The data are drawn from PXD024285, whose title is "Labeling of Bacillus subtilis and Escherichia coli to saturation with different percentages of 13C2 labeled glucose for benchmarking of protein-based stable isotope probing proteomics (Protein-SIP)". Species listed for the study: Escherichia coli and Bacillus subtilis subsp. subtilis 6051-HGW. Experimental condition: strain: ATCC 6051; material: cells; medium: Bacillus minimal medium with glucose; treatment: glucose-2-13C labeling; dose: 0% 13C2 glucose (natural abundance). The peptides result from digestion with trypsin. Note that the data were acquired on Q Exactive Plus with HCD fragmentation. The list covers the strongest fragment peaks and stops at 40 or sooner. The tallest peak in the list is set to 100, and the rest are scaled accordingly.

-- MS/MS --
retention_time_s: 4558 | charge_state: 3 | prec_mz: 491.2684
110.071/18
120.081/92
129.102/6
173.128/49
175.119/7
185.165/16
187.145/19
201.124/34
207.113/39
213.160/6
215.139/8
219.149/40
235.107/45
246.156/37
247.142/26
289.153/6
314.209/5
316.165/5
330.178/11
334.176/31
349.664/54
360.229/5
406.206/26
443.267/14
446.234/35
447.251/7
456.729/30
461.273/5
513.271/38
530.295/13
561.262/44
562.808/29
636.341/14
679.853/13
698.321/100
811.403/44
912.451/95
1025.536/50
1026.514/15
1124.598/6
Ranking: {"ISFVITIHDAEAR": "almost certain, 99%"}
PTMs: none; Calculated mass: 1470.7831 Da; Protein: General stress protein 16U (yceD, P80875); Residues: 106-118; Protein's organism: Bacillus subtilis; Order taken from the database: A10-E11
Ions assigned: 175.119 y1 | 246.156 y2 | 446.234 y4 | 561.262 y5 | 698.321 y6 | 349.664 y6++ | 811.403 y7 | 406.206 y7++ | 912.451 y8 | 456.729 y8++ | 1025.536 y9 | 513.271 y9++ | 1124.598 y10 | 562.808 y10++ | 636.341 y11++ | 679.853 y12++ | 201.124 b2 | 330.178 b3-H2O | 173.128 a2 | 185.165 int(VI-CO) | 187.145 int(IT-CO) | 207.113 int(SF-CO) | 213.160 int(VI) | 215.139 int(IT) | 219.149 int(FV-CO) | 235.107 int(SF) | 247.142 int(FV) | 314.209 int(VIT) | 316.165 int(SFV-H2O) | 334.176 int(SFV) | 360.229 int(FVI) | 461.273 int(FVIT) | 110.071 Imm-H | 120.081 Imm-F